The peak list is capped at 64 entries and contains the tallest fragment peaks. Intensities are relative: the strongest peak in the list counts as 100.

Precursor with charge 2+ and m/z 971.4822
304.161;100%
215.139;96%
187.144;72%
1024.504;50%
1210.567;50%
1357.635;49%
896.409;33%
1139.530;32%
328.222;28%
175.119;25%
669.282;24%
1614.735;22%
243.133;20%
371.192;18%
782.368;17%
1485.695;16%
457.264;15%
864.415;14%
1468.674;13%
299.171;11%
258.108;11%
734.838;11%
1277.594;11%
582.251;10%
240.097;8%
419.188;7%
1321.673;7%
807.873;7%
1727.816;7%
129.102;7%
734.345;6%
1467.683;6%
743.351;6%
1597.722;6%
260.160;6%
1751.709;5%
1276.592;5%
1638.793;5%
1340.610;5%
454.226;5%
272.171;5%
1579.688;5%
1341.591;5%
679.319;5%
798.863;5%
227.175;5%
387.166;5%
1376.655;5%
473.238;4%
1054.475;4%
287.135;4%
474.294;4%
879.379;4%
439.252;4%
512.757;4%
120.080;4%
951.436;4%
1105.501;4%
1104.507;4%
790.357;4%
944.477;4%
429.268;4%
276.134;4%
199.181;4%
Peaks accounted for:
120.080: imm F
175.119: y1
187.144: a2
199.181: internal LL-CO
215.139: b2
227.175: internal LL
240.097: internal EQ-H2O
243.133: internal LE
258.108: internal EQ
276.134: internal QF
287.135: y2-NH3
304.161: y2
328.222: b3
371.192: internal LEQ
419.188: y3
429.268: a4
439.252: b4-H2O
457.264: b4
512.757: y8++
582.251: y4
669.282: y5
679.319: y11++
734.345: y12-H2O++
734.838: y12-NH3++
743.351: y12++
782.368: y6
798.863: y13-H2O++
807.873: y13++
864.415: y14++
879.379: y7-NH3
896.409: y7
1024.504: y8
1139.530: y9
1210.567: y10
1340.610: y11-NH3
1357.635: y11
1467.683: y12-H2O
1468.674: y12-NH3
1485.695: y12
1597.722: y13-NH3
1614.735: y13
1638.793: b14
1727.816: y14
Putative peptide: TLLEQFADKNLSYDER (firm, 99%)
Modifications: none; Monoisotopic mass: 1940.9480 Da; Error: +1.0 ppm; Share of listed intensity explained: 88%; Bonds covered: 14 of 15

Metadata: Origin (species): Homo sapiens. Recorded for this sample: clinical group: histologically normal; time: fetal; material: heart; extract: basic reversed-phase peptide fractionation; method: basic reversed-phase fractionation, LTQ Orbitrap Elite; fraction: 04. The sample was digested using trypsin. Ions fragmented via HCD.